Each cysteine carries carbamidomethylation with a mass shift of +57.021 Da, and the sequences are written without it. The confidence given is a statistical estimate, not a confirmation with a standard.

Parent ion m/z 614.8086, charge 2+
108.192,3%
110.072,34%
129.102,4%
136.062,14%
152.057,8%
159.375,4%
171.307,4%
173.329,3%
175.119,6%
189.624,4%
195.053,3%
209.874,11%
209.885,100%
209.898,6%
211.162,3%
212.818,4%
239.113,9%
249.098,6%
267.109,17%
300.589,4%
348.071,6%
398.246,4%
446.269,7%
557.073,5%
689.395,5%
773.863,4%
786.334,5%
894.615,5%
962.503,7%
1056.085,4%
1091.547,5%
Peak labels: 110.072 imm H, 175.119 y1, 239.113 a2, 249.098 b2-H2O, 267.109 b2, 446.269 y4, 689.395 y6, 962.503 y8, 1091.547 y9
Peptide: HECLKDTVAR
Certainty: secure
Competing matches: nothing close
Calculated monoisotopic mass: 1227.6030 Da
Explained intensity: 32%
Bonds covered: 5 of 9
Precursor neutral mass: 1227.603 Da
Order not fixed by the main ion series: C3-L4, K5-D6, T7-A9

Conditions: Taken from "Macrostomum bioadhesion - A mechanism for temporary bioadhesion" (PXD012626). The sample material stems from Macrostomum lignano. The sample: strain: DV1. Peptides were produced with trypsin as the protease. Mass spectrometer: Q Exactive. Fragmentation method: HCD.